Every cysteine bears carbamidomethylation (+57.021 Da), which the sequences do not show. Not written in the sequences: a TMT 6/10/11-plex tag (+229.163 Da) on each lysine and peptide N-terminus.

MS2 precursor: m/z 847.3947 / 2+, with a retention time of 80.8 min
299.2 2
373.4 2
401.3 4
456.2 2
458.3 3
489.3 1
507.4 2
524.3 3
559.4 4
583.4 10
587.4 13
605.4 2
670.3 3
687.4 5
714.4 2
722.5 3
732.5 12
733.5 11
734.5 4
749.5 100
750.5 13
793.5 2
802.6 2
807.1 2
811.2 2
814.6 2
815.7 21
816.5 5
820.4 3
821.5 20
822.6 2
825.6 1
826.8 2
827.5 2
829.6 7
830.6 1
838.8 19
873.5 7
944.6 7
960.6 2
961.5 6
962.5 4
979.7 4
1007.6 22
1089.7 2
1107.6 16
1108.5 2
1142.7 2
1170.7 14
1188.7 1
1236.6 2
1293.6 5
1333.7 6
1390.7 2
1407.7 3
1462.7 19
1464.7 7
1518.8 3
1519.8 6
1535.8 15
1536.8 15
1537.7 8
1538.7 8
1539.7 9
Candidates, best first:
- GNGEYAWYYEGR - secure
Modified residues: only the fixed ones
Calculated monoisotopic mass: 1692.7735 Da
Mass error: +0.8 ppm
Explained intensity: 44%
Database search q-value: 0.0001
Taxon: Homo sapiens
Precursor neutral mass: 1692.775 Da
Fragment ions: 373.4 (a2+), 401.3 (b2+), 458.3 (b3+), 524.3 (y4+), 559.4 (a4+), 587.4 (b4+), 670.3 (y5-NH3+), 687.4 (y5+), 722.5 (a5+), 732.5 (b5-H2O+), 750.5 (b5+), 821.5 (b6+), 822.6 (b6+ 13C), 838.8 (prec-H2O++), 873.5 (y6+), 944.6 (y7+), 979.7 (a7+), 1007.6 (b7+), 1107.6 (y8+), 1108.5 (y8+ 13C), 1170.7 (b8+), 1293.6 (y10+), 1333.7 (b9+), 1407.7 (y11+), 1462.7 (b10+), 1519.8 (b11+)

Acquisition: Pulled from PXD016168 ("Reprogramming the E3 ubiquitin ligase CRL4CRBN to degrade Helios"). The analysed material came from Homo sapiens. Urea lysis, reduction/alkylation, methanol/chloroform precipitation, LysC/trypsin digestion, TMT 11-plex labelling, high-pH reversed-phase fractionation into 24 pooled fractions; nanoLC 190 min gradient on Orbitrap Fusion Lumos. The sample: run type: fraction series; strain: Jurkat; material: cells; health: T-cell acute lymphoblastic leukemia cell line; time: 4 hours; tmt channels: vehicle (DMSO) x3, ALV1 1 µM, ALV2 1 µM; fraction: 19. Digestion of the proteins employed trypsin. Acquisition details: instrument Orbitrap Fusion Lumos, fragmentation CID. Fragment tolerance: 0.5 m/z.